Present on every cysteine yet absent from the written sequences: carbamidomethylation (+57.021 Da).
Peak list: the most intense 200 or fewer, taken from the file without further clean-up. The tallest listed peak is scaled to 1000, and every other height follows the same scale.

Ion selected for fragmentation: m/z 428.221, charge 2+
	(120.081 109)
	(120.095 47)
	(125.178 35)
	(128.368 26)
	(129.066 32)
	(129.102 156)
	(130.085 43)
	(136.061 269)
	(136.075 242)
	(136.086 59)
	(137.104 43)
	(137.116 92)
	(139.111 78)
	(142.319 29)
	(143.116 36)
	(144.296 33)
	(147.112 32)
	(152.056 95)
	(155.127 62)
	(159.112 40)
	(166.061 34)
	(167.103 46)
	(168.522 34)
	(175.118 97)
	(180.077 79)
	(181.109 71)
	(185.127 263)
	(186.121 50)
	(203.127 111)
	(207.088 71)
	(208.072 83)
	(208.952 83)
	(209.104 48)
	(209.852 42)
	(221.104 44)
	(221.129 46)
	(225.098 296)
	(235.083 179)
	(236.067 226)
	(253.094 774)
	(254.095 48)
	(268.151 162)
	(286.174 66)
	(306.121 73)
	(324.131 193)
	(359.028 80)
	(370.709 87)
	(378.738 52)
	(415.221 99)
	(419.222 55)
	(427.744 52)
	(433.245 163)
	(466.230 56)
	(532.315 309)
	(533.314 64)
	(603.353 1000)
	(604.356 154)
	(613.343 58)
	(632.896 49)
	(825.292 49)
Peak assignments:
ion	m/z
y1 +R[Label:13C(6)15N(4)]	185.127
y2 +T	286.174
y3 +F	433.245
y4 +V	532.315
y5 +A	603.353
y6++ +H	370.709
b2 +DH	253.094
b3 +A	324.131
b2-H2O	235.083
b3-H2O	306.121
a2	225.098
precursor-H2O++	419.222
int(HA-CO)	181.109
int(HA)	209.104
F immonium	120.081
b2 M+1	254.095
y4 M+1	533.314
y5 M+1	604.356
Suggested sequence: DHAVFTR[Label:13C(6)15N(4)] (almost certain)
PTMs: a heavy SILAC label on R7 | Monoisotopic mass: 854.4274 Da | From protein: DnaJ homolog subfamily A member 1 (DNAJA1, P31689) | Protein positions: 247-253 | Organism: Homo sapiens | Stretches of unproven order: none

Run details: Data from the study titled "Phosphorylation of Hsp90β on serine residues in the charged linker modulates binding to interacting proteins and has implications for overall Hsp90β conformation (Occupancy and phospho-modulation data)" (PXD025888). The sample material stems from Homo sapiens. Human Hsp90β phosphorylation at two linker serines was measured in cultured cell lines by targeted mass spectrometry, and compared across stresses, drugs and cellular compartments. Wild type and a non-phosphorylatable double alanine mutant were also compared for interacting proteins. Which instrument? Orbitrap Fusion.